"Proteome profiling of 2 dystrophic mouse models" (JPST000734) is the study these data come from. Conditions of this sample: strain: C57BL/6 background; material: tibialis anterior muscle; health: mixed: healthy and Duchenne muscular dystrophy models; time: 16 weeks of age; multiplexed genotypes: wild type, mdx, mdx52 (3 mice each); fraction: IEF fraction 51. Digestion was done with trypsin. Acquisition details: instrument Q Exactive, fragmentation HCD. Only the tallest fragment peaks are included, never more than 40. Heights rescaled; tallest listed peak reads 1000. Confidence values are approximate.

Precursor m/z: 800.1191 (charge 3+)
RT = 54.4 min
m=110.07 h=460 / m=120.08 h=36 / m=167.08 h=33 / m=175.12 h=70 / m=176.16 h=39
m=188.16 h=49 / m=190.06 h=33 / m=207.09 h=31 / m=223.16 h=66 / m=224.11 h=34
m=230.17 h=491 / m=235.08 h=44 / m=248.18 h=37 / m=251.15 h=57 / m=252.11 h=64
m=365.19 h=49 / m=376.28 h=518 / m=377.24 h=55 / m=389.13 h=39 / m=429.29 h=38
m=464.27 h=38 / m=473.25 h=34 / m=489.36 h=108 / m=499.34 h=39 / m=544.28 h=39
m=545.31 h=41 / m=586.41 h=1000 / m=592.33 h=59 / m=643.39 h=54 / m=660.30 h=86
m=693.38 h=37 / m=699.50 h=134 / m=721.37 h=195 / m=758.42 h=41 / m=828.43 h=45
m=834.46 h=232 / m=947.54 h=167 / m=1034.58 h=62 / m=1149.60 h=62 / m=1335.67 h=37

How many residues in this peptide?
It has 17 residues.

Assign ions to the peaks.
376.28 [y1]; 489.36 [y2]; 586.41 [y3]; 699.50 [y4]; 377.24 [b1]; 464.27 [b2]; 592.33 [b3]; 721.37 [b4]; 834.46 [b5]; 947.54 [b6]; 1034.58 [b7]; 1149.60 [b8]; 1335.67 [b10]; 693.38 [a4]; 223.16 [HL-28 internal]; 224.11 [NH-28 internal]; 251.15 [HL internal]; 252.11 [NH internal]; 365.19 [LNH internal]; 389.13 [SN[+0.9840]GE internal]; 110.07 [imm. H]; 120.08 [imm. F]; 230.17 [whole tag]

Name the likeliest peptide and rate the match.
[+229.1629]-FSQELLSN[+0.9840]GELNHLPLK[+229.1629]
Estimated probability: 98%
Close rivals: none

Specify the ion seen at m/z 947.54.
m/z: 947.54 | Ion: b6 | Description: the first 6 residues (FSQELL), charge 1+

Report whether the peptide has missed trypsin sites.
There are none.

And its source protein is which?
Nucleolar transcription factor 1 (Ubtf, P25976), residues 578 to 594.

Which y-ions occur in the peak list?
y1, y2, y3 and y4.